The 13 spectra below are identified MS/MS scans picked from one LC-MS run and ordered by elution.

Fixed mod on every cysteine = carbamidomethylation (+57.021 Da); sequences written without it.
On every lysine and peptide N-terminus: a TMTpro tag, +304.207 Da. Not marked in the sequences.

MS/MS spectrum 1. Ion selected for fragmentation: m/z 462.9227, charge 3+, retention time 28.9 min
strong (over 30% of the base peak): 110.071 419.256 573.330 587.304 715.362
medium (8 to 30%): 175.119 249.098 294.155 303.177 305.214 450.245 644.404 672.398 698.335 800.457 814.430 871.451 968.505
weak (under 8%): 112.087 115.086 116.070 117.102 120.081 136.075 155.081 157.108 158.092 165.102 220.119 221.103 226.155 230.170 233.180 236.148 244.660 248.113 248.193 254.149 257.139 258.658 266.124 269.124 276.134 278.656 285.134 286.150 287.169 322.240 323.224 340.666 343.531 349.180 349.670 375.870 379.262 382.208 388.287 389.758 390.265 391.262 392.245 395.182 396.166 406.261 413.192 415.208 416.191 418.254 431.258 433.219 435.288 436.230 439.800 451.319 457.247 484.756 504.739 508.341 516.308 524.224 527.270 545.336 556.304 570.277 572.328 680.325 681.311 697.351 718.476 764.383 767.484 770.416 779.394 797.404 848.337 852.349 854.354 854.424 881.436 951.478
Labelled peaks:
175.119,y1 +R
303.177,y2 +Q
450.245,y3 +F
587.304,y4 +H
294.155,y4++
715.362,y5 +Q
814.430,y6 +V
871.451,y7 +G
436.230,y7++
968.505,y8 +P
484.756,y8++
419.256,b1 +N
516.308,b2 +P
573.330,b3 +G
672.398,b4 +V
800.457,b5 +Q
157.108,y1-H2O
158.092,y1-NH3
286.150,y2-NH3
433.219,y3-NH3
570.277,y4-NH3
698.335,y5-NH3
349.670,y5-NH3++
797.404,y6-NH3
854.424,y7-NH3
951.478,y8-NH3
556.304,b3-NH3
391.262,a1
545.336,a3
644.404,a4
457.247,precursor-NH3+++
155.081,int PG
254.149,int PGV
257.139,int HF-CO
266.124,int QH
276.134,int FQ
285.134,int HF
382.208,int PGVQ
413.192,int QHF
110.071,imm. H
112.087,imm. R-NH3
120.081,imm. F
305.214,tag ion
Top hit: NPGVQHFQR (prob. 99%)
Mass error: -1.9 ppm | Intensity explained: 78% | From protein: LHFPL tetraspan subfamily member 2 protein (LHFPL2, Q6ZUX7) | Order not shown by the fragments: none

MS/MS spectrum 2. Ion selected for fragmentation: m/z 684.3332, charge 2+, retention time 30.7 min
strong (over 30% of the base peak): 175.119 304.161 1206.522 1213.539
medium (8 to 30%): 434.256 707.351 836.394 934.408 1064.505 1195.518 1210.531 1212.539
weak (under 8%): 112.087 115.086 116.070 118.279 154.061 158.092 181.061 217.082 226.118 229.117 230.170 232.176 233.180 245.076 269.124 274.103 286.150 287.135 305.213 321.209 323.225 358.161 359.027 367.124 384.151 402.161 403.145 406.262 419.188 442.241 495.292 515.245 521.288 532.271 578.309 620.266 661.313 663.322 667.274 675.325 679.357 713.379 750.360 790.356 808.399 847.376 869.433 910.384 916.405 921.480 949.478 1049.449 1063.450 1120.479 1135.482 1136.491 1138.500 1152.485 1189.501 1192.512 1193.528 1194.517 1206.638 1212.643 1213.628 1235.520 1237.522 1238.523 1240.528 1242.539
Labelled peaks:
175.119,y1 +R
304.161,y2 +E
419.188,y3 +D
532.271,y4 +L
661.313,y5 +E
790.356,y6 +E
847.376,y7 +G
934.408,y8 +S
434.256,b1 +E
521.288,b2 +S
578.309,b3 +G
707.351,b4 +E
836.394,b5 +E
949.478,b6 +L
1064.505,b7 +D
158.092,y1-NH3
286.150,y2-H2O
287.135,y2-NH3
402.161,y3-NH3
515.245,y4-NH3
916.405,y8-H2O
406.262,a1
679.357,a4
808.399,a5
921.480,a6
675.325,precursor-H2O++
217.082,int DE-CO
229.117,int LD
245.076,int DE
274.103,int SGE
358.161,int ELD
403.145,int SGEE
112.087,imm. R-NH3
305.213,tag ion
Top hit: ESGEELDER (prob. 99%)
Mass error: -1.3 ppm | Intensity explained: 56% | From protein: ADAMTS-like protein 4 (ADAMTSL4, Q6UY14) | Order not shown by the fragments: none

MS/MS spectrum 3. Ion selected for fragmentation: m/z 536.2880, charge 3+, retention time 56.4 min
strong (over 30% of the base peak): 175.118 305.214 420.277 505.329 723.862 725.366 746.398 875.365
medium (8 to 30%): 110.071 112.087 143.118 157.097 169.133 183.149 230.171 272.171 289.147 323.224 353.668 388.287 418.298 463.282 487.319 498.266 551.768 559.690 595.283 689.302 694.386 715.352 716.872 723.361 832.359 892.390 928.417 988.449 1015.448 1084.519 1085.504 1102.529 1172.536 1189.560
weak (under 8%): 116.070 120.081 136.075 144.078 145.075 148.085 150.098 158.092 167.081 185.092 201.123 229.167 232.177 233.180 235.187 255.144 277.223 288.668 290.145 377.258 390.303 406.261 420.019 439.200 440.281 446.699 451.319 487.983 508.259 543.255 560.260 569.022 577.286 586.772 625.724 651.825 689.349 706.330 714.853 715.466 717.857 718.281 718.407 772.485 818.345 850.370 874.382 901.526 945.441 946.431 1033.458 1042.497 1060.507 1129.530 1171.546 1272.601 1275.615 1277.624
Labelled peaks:
175.118,y1 +R
290.145,y2 +D
577.286,y4 +MR
289.147,y4++
706.330,y5 +E
353.668,y5++
892.390,y7 +GE
446.699,y7++
1102.529,y9 +PL
551.768,y9++
1189.560,y10 +S
595.283,y10++
418.298,b1 +L
505.329,b2 +S
715.466,b4 +PL
772.485,b5 +G
901.526,b6 +E
716.872,b10++
158.092,y1-NH3
560.260,y4-NH3
689.302,y5-NH3
818.345,y6-NH3
874.382,y7-H2O
875.365,y7-NH3
988.449,y8-NH3
1084.519,y9-H2O
1085.504,y9-NH3
543.255,y9-NH3++
1171.546,y10-H2O
1172.536,y10-NH3
586.772,y10-NH3++
487.319,b2-H2O
390.303,a1
157.097,int SP-CO
167.081,int SP-H2O
185.092,int SP
112.087,imm. R-NH3
305.214,tag ion
Top hit: LSPLGEEMRDR (prob. 99%)
Mass error: -3.0 ppm | Intensity explained: 51% | From protein: Apolipoprotein A-I (APOA1, P02647) | Order not shown by the fragments: P3-L4, M8-R9

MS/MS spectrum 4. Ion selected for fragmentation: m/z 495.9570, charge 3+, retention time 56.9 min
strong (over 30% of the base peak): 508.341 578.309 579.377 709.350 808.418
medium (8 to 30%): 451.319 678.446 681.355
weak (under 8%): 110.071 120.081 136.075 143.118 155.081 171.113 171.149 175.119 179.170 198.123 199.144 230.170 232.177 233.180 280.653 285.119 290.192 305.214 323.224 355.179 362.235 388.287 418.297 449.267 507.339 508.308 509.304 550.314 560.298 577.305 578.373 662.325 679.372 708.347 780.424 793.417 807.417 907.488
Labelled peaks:
451.319,y1 +K
508.341,y2 +G
579.377,y3 +A
290.192,y3++
678.446,y4 +V
362.235,b1 +G
449.267,b2 +S
578.309,b3 +E
709.350,b4 +M
808.418,b5 +V
907.488,b6 +V
560.298,b3-H2O
550.314,a3
681.355,a4
780.424,a5
143.118,int VA-CO
171.113,int VA
171.149,int VV-CO
199.144,int VV
305.214,tag ion
Top hit: GSEMVVAGK (prob. 99%)
Mass error: -1.8 ppm | Intensity explained: 87% | From protein: Inter-alpha-trypsin inhibitor heavy chain H4 (ITIH4, Q14624) | Order not shown by the fragments: none

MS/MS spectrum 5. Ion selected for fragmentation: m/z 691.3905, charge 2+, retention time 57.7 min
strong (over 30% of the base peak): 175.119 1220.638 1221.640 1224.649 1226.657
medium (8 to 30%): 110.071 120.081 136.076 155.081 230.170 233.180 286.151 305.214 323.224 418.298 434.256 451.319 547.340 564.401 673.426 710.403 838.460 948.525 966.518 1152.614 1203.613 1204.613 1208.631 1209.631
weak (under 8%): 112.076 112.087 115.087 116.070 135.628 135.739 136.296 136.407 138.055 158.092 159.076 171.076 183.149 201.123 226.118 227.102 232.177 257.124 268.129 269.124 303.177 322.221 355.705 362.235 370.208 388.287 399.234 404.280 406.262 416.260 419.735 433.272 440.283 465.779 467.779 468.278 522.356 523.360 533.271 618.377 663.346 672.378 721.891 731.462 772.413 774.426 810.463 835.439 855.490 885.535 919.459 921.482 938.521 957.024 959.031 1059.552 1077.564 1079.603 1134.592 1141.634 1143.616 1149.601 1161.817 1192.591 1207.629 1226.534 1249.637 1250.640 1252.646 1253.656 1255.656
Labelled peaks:
175.119,y1 +R
303.177,y2 +Q
416.260,y3 +L
672.378,y5 +QQ
835.439,y6 +Y
948.525,y7 +L
434.256,b1 +E
547.340,b2 +L
710.403,b3 +Y
838.460,b4 +Q
966.518,b5 +Q
1079.603,b6 +L
158.092,y1-NH3
286.151,y2-NH3
399.234,y3-NH3
406.262,a1
810.463,a4
938.521,a5
370.208,int QQL
533.271,int LYQQ
112.087,imm. R-NH3
136.076,imm. Y
305.214,tag ion
Top hit: ELYQQLQR (prob. 99%)
Mass error: -1.6 ppm | Intensity explained: 26% | From protein: Plectin (PLEC, Q15149) | Order not shown by the fragments: none

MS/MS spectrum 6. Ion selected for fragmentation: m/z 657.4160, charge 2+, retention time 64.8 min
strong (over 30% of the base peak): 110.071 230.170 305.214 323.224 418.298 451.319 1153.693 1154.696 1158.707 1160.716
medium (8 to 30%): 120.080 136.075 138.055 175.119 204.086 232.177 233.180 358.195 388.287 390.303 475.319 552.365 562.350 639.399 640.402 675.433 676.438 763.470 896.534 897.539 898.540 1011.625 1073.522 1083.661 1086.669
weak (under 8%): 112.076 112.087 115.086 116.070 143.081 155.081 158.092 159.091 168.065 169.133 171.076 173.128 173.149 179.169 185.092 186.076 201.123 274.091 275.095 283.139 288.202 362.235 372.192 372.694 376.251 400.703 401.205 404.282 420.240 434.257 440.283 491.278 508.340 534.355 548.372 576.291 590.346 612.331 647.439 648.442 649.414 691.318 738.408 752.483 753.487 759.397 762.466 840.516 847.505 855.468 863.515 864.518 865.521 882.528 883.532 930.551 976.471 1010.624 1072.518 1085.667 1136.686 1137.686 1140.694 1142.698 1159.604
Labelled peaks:
451.319,y1 +K
552.365,y2 +T
639.399,y3 +S
752.483,y4 +L
896.534,y6 +GS
418.298,b1 +L
475.319,b2 +G
562.350,b3 +S
675.433,b4 +L
762.466,b5 +S
863.515,b6 +T
390.303,a1
534.355,a3
647.439,a4
305.214,tag ion
Top hit: LGSLSTK (prob. 90%)
Mass error: -2.8 ppm | Intensity explained: 19% | From protein: Perilipin-2 (PLIN2, Q99541) | Order not shown by the fragments: none

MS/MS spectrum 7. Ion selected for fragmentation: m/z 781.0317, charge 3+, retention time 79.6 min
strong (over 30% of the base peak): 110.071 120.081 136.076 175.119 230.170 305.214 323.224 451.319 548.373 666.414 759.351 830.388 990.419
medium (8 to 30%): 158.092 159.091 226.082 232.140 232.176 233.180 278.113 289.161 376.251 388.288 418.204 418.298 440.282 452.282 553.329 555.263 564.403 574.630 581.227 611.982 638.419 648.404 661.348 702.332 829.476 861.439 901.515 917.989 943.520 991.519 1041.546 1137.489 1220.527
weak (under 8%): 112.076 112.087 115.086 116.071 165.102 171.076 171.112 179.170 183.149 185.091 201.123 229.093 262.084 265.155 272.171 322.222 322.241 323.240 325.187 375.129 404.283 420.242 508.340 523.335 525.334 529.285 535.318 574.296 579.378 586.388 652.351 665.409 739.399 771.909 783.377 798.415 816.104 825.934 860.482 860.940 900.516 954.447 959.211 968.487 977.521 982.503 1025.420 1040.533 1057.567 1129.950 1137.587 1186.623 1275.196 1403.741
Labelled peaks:
175.119,y1 +R
232.140,y2 +G
289.161,y3 +G
418.204,y4 +E
555.263,y5 +H
702.332,y6 +F
759.351,y7 +G
830.388,y8 +A
990.419,y9 +C
1137.489,y10 +F
452.282,b1 +F
553.329,b2 +T
666.414,b3 +I
829.476,b4 +Y
943.520,b5 +N
1057.567,b6 +N
158.092,y1-NH3
1220.527,y11-CH4SO
535.318,b2-H2O
648.404,b3-H2O
1040.533,b6-NH3
525.334,a2
638.419,a3
229.093,int NN
262.084,int NM[Oxidation]
278.113,int YN
110.071,imm. H
112.087,imm. R-NH3
120.081,imm. F
136.076,imm. Y
305.214,tag ion
Top hit: FTIYNNM[Oxidation]FCAGFHEGGR (prob. 99%)
Mass error: -0.3 ppm | Intensity explained: 49% | From protein: Coagulation factor IX (F9, P00740) | Order not shown by the fragments: none

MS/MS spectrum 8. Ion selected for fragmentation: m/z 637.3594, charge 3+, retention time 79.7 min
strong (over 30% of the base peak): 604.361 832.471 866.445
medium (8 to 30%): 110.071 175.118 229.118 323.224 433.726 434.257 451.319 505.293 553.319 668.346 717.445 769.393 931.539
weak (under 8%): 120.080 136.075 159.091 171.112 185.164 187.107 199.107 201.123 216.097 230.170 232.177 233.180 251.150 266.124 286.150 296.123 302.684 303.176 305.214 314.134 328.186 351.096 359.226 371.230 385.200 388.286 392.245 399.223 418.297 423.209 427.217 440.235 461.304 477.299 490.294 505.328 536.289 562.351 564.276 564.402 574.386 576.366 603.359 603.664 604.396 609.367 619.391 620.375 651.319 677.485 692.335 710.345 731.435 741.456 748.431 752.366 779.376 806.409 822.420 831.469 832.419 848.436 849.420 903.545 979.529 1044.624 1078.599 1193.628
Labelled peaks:
175.118,y1 +R
303.176,y2 +Q
440.235,y3 +H
553.319,y4 +I
668.346,y5 +D
769.393,y6 +T
385.200,y6++
866.445,y7 +P
433.726,y7++
979.529,y8 +I
1078.599,y9 +V
1193.628,y10 +D
434.257,b1 +E
505.293,b2 +A
604.361,b3 +V
717.445,b4 +L
832.471,b5 +D
931.539,b6 +V
1044.624,b7 +I
286.150,y2-NH3
423.209,y3-NH3
536.289,y4-NH3
651.319,y5-NH3
752.366,y6-NH3
848.436,y7-H2O
849.420,y7-NH3
477.299,a2
576.366,a3
903.545,a6
171.112,int AV
199.107,int PT
201.123,int LD-CO
229.118,int LD
251.150,int IH
266.124,int HQ
296.123,int PTD-H2O
314.134,int PTD
328.186,int VLD
399.223,int AVLD
427.217,int IPTD
564.276,int PTDIH
692.335,int PTDIHQ
110.071,imm. H
305.214,tag ion
Top hit: EAVLDVIPTDIHQR (prob. 99%)
Mass error: -1.6 ppm | Intensity explained: 84% | From protein: Fructose-1,6-bisphosphatase 1 (FBP1, P09467) | Order not shown by the fragments: none

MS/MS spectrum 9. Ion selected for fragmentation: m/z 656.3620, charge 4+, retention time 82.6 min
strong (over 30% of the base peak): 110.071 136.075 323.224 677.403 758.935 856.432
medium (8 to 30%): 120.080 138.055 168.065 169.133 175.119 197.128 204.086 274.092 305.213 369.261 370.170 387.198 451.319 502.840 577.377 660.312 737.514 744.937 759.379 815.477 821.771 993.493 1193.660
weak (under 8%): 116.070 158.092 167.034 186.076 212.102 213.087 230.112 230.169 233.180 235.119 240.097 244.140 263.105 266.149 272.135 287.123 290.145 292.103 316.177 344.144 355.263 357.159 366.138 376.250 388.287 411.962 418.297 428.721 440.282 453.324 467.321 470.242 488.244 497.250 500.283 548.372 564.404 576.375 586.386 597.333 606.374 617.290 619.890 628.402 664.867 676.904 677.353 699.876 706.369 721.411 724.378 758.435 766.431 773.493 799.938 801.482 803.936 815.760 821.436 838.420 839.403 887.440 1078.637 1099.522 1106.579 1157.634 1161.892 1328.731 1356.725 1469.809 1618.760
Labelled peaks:
175.119,y1 +R
290.145,y2 +D
387.198,y3 +P
500.283,y4 +L
660.312,y5 +C
759.379,y6 +V
856.432,y7 +P
428.721,y7++
993.493,y8 +H
497.250,y8++
1106.579,y9 +I
1618.760,y13
737.514,b1 +K
369.261,b1++
467.321,b3++ +PV
502.840,b4++ +A
576.375,b5++ +F
619.890,b6++ +S
677.403,b7++ +D
758.935,b8++ +Y
815.477,b9++ +I
158.092,y1-NH3
272.135,y2-H2O
370.170,y3-NH3
838.420,y7-H2O
839.403,y7-NH3
488.244,y8-H2O++
169.133,int PV-CO
197.128,int PV
213.087,int PD
235.119,int HP
357.159,int PVC
470.242,int PVCL
617.290,int PVAFSD
110.071,imm. H
120.080,imm. F
136.075,imm. Y
305.213,tag ion
Top hit: KPVAFSDYIHPVCLPDR (prob. 99%)
Mass error: -3.7 ppm | Intensity explained: 66% | From protein: Prothrombin (F2, P00734) | Order not shown by the fragments: P2-V3

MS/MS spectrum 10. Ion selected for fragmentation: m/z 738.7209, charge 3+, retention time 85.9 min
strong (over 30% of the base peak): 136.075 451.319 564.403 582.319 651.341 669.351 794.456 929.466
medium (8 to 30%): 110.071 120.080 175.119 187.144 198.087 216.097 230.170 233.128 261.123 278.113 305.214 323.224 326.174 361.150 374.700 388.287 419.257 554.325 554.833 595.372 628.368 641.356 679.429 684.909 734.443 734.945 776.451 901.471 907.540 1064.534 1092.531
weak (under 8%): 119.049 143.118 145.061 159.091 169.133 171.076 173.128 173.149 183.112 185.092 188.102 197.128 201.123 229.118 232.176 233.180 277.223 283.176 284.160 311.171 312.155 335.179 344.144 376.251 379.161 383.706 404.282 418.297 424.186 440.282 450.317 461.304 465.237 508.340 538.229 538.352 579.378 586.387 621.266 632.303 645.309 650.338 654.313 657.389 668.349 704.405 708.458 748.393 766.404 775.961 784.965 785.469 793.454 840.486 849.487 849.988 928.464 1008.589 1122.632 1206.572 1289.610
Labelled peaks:
451.319,y1 +K
564.403,y2 +L
679.429,y3 +D
794.456,y4 +D
907.540,y5 +I
1008.589,y6 +T
1122.632,y7 +N
419.257,b1 +N
582.319,b2 +Y
669.351,b3 +S
766.404,b4 +P
929.466,b5 +Y
1092.531,b6 +Y
1206.572,b7 +N
776.451,y4-H2O
651.341,b3-H2O
748.393,b4-H2O
1289.610,b8-H2O
554.325,a2
641.356,a3
901.471,a5
1064.534,a6
185.092,int SP
188.102,int NT-CO
198.087,int NT-H2O
201.123,int ID-CO
216.097,int NT
229.118,int ID
233.128,int PY-CO
261.123,int PY
278.113,int YN
344.144,int IDD
361.150,int YNT-H2O
379.161,int YNT
424.186,int PYY
538.229,int PYYN
136.075,imm. Y
305.214,tag ion
Top hit: NYSPYYNTIDDLK (prob. 99%)
Mass error: -4.2 ppm | Intensity explained: 67% | From protein: Keratin, type I cytoskeletal 9 (KRT9, P35527) | Order not shown by the fragments: none

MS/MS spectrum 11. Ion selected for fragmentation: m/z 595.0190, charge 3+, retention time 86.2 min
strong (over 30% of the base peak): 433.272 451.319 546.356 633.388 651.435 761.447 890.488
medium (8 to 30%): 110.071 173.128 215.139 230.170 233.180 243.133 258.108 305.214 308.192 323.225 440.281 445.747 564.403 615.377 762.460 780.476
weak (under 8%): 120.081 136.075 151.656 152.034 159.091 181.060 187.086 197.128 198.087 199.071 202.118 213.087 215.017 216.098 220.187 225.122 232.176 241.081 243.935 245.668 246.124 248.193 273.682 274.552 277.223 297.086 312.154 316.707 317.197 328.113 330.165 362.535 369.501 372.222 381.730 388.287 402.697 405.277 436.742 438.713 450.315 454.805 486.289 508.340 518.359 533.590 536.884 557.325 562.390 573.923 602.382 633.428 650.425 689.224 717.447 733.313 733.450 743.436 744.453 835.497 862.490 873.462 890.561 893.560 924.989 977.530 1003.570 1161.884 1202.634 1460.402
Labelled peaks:
451.319,y1 +K
564.403,y2 +L
651.435,y3 +S
780.476,y4 +E
893.560,y5 +L
433.272,b1 +Q
546.356,b2 +L
633.388,b3 +S
761.447,b4 +Q
890.488,b5 +E
1003.570,b6 +L
633.428,y3-H2O
762.460,y4-H2O
615.377,b3-H2O
743.436,b4-H2O
873.462,b5-NH3
405.277,a1
518.359,a2
733.450,a4
862.490,a5
198.087,int SQ-H2O
215.139,int EL-CO
216.098,int SQ
225.122,int EL-H2O
243.133,int EL
258.108,int QE
312.154,int LES-H2O
330.165,int LES
305.214,tag ion
Top hit: QLSQELESLK (prob. 99%)
Mass error: -1.8 ppm | Intensity explained: 65% | From protein: Filamin A-interacting protein 1-like (FILIP1L, Q4L180) | Order not shown by the fragments: none

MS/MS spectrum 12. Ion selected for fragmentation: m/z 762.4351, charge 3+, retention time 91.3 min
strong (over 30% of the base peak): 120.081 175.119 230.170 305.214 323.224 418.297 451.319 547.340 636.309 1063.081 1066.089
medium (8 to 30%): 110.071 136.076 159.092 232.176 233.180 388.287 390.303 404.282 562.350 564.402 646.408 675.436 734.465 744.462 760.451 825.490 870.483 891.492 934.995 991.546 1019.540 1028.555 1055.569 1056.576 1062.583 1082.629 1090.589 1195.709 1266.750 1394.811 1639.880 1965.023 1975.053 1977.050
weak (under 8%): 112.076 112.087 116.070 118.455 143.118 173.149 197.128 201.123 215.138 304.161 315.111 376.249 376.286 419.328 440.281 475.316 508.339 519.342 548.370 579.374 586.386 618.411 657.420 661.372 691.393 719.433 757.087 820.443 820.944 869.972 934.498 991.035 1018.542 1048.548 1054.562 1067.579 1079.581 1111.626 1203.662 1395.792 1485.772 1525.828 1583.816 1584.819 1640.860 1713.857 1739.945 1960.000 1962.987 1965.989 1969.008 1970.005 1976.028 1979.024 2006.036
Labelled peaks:
175.119,y1 +R
304.161,y2 +E
1082.629,y6
1525.828,y10
1639.880,y11 +N
820.443,y11++
869.972,y12++ +V
934.498,y13++ +E
418.297,b1 +L
547.340,b2 +E
646.408,b3 +V
760.451,b4 +N
1203.662,b8
390.303,a1
519.342,a2
618.411,a3
112.087,imm. R-NH3
120.081,imm. F
305.214,tag ion
820.944,y11++ isotope
934.995,y13++ isotope
Top hit: LEVNLQAMKAQFER (prob. 99%)
Mass error: -1.0 ppm | Intensity explained: 26% | From protein: Myosin-9 (MYH9, P35579) | Order not shown by the fragments: L5-M8, K9-F12

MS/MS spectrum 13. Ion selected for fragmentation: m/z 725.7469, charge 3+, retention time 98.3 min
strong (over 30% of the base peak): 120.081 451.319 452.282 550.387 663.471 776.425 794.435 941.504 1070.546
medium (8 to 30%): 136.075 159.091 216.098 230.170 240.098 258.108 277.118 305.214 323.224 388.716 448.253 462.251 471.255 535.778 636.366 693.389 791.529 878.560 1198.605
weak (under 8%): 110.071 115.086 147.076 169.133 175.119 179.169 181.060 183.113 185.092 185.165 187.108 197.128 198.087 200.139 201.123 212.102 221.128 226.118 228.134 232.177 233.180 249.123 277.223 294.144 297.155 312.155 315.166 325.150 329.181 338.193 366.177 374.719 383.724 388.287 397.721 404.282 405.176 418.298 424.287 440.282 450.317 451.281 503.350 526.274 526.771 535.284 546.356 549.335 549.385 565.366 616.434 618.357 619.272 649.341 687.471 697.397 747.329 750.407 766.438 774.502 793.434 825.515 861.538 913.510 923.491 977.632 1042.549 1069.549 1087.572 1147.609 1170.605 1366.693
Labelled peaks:
451.319,y1 +K
550.387,y2 +V
663.471,y3 +L
791.529,y4 +Q
878.560,y5 +S
977.632,y6 +V
452.282,b1 +F
549.335,b2 +P
636.366,b3 +S
693.389,b4 +G
794.435,b5 +T
941.504,b6 +F
1070.546,b7 +E
1198.605,b8 +Q
774.502,y4-NH3
861.538,y5-NH3
618.357,b3-H2O
776.425,b5-H2O
923.491,b6-H2O
1366.693,b10-H2O
424.287,a1
766.438,a5
913.510,a6
1042.549,a7
1170.605,a8
185.092,int PS
187.108,int VS
198.087,int SQ-H2O
200.139,int QV-CO
216.098,int SQ
221.128,int TF-CO
228.134,int QV
240.098,int EQ-H2O
249.123,int TF
258.108,int EQ
277.118,int FE
297.155,int QVS-H2O
315.166,int QVS
329.181,int SQL
405.176,int FEQ
619.272,int PSGTFE
120.081,imm. F
305.214,tag ion
Top hit: FPSGTFEQVSQLVK (prob. 99%)
Mass error: -2.0 ppm | Intensity explained: 72% | From protein: Vitamin D-binding protein (GC, P02774) | Order not shown by the fragments: none

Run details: The sample under study is from Homo sapiens. The peptides result from digestion with trypsin. For these measurements the instrument was Orbitrap Exploris 480 and fragmentation was done by HCD.